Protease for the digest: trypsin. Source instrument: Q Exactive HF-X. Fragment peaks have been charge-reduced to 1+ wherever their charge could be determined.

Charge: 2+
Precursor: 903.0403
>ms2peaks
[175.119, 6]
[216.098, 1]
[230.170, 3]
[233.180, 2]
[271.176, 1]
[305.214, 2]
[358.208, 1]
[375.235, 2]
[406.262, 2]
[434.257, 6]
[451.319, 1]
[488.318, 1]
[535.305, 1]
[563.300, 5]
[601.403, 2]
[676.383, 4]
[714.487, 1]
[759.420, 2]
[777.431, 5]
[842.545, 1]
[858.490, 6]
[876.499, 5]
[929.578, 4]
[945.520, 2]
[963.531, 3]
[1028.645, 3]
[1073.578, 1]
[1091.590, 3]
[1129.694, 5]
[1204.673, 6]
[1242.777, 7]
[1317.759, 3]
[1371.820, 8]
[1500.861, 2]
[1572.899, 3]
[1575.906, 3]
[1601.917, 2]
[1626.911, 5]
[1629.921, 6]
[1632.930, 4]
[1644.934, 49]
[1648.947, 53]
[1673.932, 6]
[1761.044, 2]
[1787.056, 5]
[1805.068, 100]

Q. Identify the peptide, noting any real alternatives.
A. {"(+304.21)-EELTVSQLLLSLR": 0.99}

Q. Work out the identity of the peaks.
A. {"175.119": "y(1)", "271.176": "y(2)-NH3", "305.214": "cleaved tag", "358.208": "y(3)-NH3", "375.235": "y(3)", "406.262": "a(1)", "434.257": "b(1)", "488.318": "y(4)", "535.305": "a(2)", "563.300": "b(2)", "601.403": "y(5)", "676.383": "b(3)", "714.487": "y(6)", "759.420": "b(4)-H2O", "777.431": "b(4)", "842.545": "y(7)", "858.490": "b(5)-H2O", "876.499": "b(5)", "929.578": "y(8)", "945.520": "b(6)-H2O", "963.531": "b(6)", "1028.645": "y(9)", "1073.578": "b(7)-H2O", "1091.590": "b(7)", "1129.694": "y(10)", "1204.673": "b(8)", "1242.777": "y(11)", "1317.759": "b(9)", "1371.820": "y(12)", "1500.861": "b(11)-NH3", "1805.068": "p"}